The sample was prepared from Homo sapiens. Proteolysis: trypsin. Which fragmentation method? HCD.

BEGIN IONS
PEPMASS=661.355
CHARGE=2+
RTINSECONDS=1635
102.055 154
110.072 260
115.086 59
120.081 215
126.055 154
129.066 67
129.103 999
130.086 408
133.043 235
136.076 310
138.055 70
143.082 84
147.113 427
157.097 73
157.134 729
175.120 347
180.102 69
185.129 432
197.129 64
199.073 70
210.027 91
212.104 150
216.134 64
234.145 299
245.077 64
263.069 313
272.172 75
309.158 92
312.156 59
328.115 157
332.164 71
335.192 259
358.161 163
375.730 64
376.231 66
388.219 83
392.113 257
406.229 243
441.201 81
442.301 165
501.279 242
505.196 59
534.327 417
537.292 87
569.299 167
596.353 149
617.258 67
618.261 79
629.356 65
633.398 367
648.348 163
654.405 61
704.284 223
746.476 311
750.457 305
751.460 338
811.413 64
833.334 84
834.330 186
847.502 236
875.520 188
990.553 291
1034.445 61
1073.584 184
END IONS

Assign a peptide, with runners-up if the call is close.
1. ALM(+15.99)DEIVKATSK [0.99]

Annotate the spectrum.
y1: 147.113
y2: 234.145
y3: 335.192
y4: 406.229
y5: 534.327
y6: 633.398
y7: 746.476
y8: 875.520
y9: 990.553
y10++: 569.299
b2: 185.129
b3: 332.164
y1-H2O: 129.103
y1-NH3: 130.086
y2-H2O: 216.134
y4-H2O: 388.219
y10-CH4SO: 1073.584
y10-CH4SO++: 537.292
a2: 157.134
precursor-CH4SO++: 629.356
internal DEI: 358.161
internal M(+15.99)DE: 392.113
internal LM(+15.99)DE: 505.196
imm(E): 102.055

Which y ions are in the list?
y1, y2, y3, y4, y5, y6, y7, y8, y9 and y10.

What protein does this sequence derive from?
Phosphoglycerate kinase 2 (PGK2, P07205), residues 354 to 365.